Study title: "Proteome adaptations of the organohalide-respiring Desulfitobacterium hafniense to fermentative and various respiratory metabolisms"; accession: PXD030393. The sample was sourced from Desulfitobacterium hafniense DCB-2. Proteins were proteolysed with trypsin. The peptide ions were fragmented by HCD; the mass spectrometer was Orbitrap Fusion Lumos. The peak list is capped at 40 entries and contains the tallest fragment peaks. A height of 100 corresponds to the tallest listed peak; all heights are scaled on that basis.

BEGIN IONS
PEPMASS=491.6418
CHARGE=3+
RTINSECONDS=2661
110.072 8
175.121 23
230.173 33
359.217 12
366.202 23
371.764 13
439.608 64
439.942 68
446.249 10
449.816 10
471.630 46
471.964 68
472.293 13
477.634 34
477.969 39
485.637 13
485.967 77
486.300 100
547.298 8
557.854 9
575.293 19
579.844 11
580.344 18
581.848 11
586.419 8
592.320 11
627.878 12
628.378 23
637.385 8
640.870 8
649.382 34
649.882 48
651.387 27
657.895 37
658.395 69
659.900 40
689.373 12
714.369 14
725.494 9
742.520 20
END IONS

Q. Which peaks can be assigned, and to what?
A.
ion	m/z
y1	175.121
intact tag	230.173
b1	359.217
b4 2+	366.202
y4 2+	371.764
b2	446.249
y5 2+	449.816
precursor-H2O 3+	485.637
precursor-NH3 3+	485.967
precursor-NH3 3+ iso1	486.300
a3	547.298
y7 2+	557.854
b3	575.293
b4-NH3	714.369
y4-NH3	725.494
y4	742.520

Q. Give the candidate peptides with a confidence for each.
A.
1. [+229.1629]-ESERPLK[+229.1629]R (confidence 99%)

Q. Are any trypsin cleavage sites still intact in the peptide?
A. Missed cleavages: 1; C-terminal to K7.

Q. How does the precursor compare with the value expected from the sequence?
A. Expected m/z 491.6365; deviation +10.8 ppm.